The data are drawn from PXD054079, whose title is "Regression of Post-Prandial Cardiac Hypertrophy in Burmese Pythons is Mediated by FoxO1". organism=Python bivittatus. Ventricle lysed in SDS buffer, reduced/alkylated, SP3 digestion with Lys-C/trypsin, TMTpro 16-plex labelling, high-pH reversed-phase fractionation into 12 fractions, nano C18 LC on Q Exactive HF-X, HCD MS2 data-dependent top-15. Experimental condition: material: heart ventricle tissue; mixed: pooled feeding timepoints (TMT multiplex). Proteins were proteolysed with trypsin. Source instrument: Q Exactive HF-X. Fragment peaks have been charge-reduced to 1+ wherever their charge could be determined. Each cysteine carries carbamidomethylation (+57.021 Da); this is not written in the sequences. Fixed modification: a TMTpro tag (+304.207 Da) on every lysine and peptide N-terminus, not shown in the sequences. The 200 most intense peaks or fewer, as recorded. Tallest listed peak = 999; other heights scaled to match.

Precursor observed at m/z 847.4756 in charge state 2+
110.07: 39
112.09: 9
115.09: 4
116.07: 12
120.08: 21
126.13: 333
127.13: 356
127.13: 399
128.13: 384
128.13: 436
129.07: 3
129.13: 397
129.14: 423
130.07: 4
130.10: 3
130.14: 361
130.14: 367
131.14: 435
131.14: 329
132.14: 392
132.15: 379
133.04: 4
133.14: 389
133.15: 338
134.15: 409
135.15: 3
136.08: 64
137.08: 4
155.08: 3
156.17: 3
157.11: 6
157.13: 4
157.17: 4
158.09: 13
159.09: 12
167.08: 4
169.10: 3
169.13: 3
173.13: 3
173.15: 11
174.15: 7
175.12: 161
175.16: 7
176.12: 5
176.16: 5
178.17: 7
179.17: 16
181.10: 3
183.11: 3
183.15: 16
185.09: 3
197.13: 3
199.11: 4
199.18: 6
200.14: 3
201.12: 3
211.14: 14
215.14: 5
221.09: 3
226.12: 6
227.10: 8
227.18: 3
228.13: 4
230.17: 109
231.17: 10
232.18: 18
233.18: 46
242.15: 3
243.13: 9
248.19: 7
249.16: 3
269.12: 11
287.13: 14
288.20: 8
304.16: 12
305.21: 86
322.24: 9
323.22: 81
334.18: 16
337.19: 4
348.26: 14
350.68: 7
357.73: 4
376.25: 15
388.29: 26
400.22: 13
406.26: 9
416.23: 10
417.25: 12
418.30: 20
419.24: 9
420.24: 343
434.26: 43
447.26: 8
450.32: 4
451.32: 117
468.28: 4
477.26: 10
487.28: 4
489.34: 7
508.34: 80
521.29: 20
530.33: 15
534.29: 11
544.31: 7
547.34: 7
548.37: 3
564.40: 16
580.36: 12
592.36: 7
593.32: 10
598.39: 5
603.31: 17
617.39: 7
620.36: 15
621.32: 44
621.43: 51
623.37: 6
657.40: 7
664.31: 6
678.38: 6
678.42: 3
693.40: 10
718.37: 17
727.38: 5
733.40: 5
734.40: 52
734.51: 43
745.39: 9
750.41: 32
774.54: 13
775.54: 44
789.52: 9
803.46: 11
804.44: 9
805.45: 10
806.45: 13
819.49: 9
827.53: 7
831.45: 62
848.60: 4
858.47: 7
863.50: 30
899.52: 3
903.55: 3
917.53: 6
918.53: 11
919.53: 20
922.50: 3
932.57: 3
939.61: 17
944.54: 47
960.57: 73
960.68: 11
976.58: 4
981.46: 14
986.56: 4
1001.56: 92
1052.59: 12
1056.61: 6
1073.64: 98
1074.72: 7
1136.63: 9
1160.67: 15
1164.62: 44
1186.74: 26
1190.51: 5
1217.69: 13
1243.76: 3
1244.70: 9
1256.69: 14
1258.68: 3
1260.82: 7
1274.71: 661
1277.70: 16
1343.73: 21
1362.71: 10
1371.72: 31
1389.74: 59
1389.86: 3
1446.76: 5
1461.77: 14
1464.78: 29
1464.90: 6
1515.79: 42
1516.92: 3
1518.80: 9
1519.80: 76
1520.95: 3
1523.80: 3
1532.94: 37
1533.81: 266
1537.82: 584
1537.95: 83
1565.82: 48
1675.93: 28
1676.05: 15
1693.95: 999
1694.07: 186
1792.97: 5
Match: DGGSPILGYIIER - near certain
Molecular formula: C70[13C]7H125N17[15N]2O23
Theoretical neutral mass: 1692.9371 Da
Precursor error: -0.3 ppm
Backbone bonds with an ion: 12 of 12
Protein match: Titin (TTN, A0A9F5I8Y1)
Location: 12610-12622
Neutral mass: 1692.937 Da
Residues the ladder does not order: none
Fragment annotation: 1693.95 -> parent | 1274.71 -> y12 | 128.13 -> tag reporter | 131.14 -> tag reporter | 129.14 -> tag reporter | 134.15 -> tag reporter | 127.13 -> tag reporter | 129.13 -> tag reporter | 132.14 -> tag reporter | 133.14 -> tag reporter | 128.13 -> tag reporter | 132.15 -> tag reporter | 130.14 -> tag reporter | 130.14 -> tag reporter | 127.13 -> tag reporter | 420.24 -> b1 | 133.15 -> tag reporter | 126.13 -> tag reporter | 131.14 -> tag reporter | 175.12 -> y1 | 1073.64 -> y9 | 1001.56 -> b8 | 305.21 -> whole tag | 136.08 -> Y immonium | 831.45 -> b6 | 944.54 -> b7 | 1164.62 -> b9 | 621.32 -> b4 | 750.41 -> y6 | 863.50 -> y7 | 718.37 -> b5 | 603.31 -> b4-H2O | 1277.70 -> b10 | 334.18 -> internal LGY | 530.33 -> y4 | 1160.67 -> y10 | 1256.69 -> y12-H2O | 287.13 -> y2-NH3 | 400.22 -> y3-NH3 | 158.09 -> y1-NH3 | 1217.69 -> y11 | 417.25 -> y3 | 304.16 -> y2 | 803.46 -> a6 | 534.29 -> b3 | 477.26 -> b2 | 593.32 -> a4 | 693.40 -> y5 | 112.09 -> R-NH3 immonium | 1136.63 -> a9 | 447.26 -> internal ILGY | 544.31 -> internal PILGY | 657.40 -> internal PILGYI | 157.11 -> y1-H2O | 1056.61 -> y9-NH3 | 176.12 -> y1 13C | 976.58 -> y8 | 137.08 -> Y immonium 13C | 135.15 -> tag reporter